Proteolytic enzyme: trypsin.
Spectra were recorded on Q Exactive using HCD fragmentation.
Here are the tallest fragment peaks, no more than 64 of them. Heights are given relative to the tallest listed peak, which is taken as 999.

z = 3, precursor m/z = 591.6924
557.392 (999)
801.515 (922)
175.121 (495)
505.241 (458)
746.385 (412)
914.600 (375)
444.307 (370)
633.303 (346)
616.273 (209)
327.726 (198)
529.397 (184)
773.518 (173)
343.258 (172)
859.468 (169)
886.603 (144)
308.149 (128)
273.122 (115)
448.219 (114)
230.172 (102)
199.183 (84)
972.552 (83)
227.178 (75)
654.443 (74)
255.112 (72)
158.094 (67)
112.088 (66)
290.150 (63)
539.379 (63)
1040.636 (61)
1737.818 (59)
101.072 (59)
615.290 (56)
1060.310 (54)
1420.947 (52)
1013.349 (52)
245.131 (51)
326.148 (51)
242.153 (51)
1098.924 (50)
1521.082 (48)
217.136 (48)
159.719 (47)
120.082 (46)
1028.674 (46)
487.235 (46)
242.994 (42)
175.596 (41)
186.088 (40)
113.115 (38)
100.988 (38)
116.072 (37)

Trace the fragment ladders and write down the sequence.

The precursor at m/z 591.6924 with charge 3+ has a neutral mass of 1772.055 Da.

y fragments, read from the C-terminus, starting with one water and one proton (19.018):
y1 175.121: +156.103 = R
y2 290.150: +115.029 = D
y4 448.219: +158.069 = possibly A + S, or G + T (order not shown)
y5 505.241: +57.022 = G
y6 633.303: +128.062 = Q
y7 746.385: +113.082 = L/I
y8 859.468: +113.083 = L/I
y9 972.552: +113.084 = L/I
Step from the last y ion to MH+: 800.51 = an unassigned stretch

With a proton (1.007) as the starting point, the b ladder from the N-terminus reads:
b1 343.258: +342.251 = L/I with the terminal +229.16
b2 444.307: +101.049 = T
b3 557.392: +113.085 = L/I
b4 654.443: +97.051 = P
b5 801.515: +147.072 = F
b6 914.600: +113.085 = L/I

Partial sequence: (+229.16)-LTLPFLLLQG<158.069>DR. L stands for leucine or isoleucine, which have the same mass.

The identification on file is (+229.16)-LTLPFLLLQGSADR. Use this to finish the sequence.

SA accounts for the 158.069 gap (calc. 158.069).
The whole peptide comes to 1772.040 Da, against 1772.055 measured.

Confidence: 0.99
Peak labels: b(3) = 557.392; b(5) = 801.515; y(1) = 175.121; y(5) = 505.241; y(7) = 746.385; b(6) = 914.600; b(2) = 444.307; y(6) = 633.303; y(6)-NH3 = 616.273; a(3) = 529.397; a(5) = 773.518; b(1) = 343.258; y(8) = 859.468; a(6) = 886.603; y(6)-H2O^2+ = 308.149; y(2)-NH3 = 273.122; y(4) = 448.219; intact tag = 230.172; internal LL-CO = 199.183; y(9) = 972.552; internal LL = 227.178; b(4) = 654.443; y(1)-NH3 = 158.094; imm R-NH3 = 112.088; y(2) = 290.150; b(3)-H2O = 539.379; imm Q = 101.072; y(6)-H2O = 615.290; internal PF = 245.131; internal LQ = 242.153; internal PF-CO = 217.136; imm F = 120.082; y(5)-H2O = 487.235; internal QG = 186.088